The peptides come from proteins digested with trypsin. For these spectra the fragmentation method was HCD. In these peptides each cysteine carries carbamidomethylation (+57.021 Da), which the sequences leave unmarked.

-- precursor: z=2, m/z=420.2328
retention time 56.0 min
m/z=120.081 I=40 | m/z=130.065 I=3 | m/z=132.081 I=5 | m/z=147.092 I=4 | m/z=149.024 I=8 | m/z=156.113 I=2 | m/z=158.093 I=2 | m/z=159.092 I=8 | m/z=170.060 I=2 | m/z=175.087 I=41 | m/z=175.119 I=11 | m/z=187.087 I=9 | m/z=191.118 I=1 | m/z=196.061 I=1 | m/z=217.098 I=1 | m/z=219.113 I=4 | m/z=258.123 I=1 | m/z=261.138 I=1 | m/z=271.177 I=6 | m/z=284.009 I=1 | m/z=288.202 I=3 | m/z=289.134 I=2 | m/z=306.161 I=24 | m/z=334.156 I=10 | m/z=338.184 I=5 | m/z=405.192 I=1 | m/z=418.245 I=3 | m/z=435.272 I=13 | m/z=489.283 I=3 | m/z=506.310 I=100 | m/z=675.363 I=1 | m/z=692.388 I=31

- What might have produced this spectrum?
  FWAFLR, 0.99

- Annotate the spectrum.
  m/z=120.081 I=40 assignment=imm F | m/z=130.065 I=3 assignment=unknown | m/z=132.081 I=5 assignment=unknown | m/z=147.092 I=4 assignment=unknown | m/z=149.024 I=8 assignment=unknown | m/z=156.113 I=2 assignment=unknown | m/z=158.093 I=2 assignment=y1-17 | m/z=159.092 I=8 assignment=imm W | m/z=170.060 I=2 assignment=unknown | m/z=175.087 I=41 assignment=unknown | m/z=175.119 I=11 assignment=y1 | m/z=187.087 I=9 assignment=unknown | m/z=191.118 I=1 assignment=internal-AF-28 | m/z=196.061 I=1 assignment=unknown | m/z=217.098 I=1 assignment=unknown | m/z=219.113 I=4 assignment=internal-AF | m/z=258.123 I=1 assignment=internal-WA | m/z=261.138 I=1 assignment=unknown | m/z=271.177 I=6 assignment=y2-17 | m/z=284.009 I=1 assignment=unknown | m/z=288.202 I=3 assignment=y2 | m/z=289.134 I=2 assignment=unknown | m/z=306.161 I=24 assignment=a2 | m/z=334.156 I=10 assignment=b2 | m/z=338.184 I=5 assignment=y5-17^2 | m/z=405.192 I=1 assignment=b3 | m/z=418.245 I=3 assignment=y3-17 | m/z=435.272 I=13 assignment=y3 | m/z=489.283 I=3 assignment=y4-17 | m/z=506.310 I=100 assignment=y4 | m/z=675.363 I=1 assignment=y5-17 | m/z=692.388 I=31 assignment=y5

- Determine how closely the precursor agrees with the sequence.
  Using the theoretical m/z of 420.2318, one obtains an error of +2.4 ppm.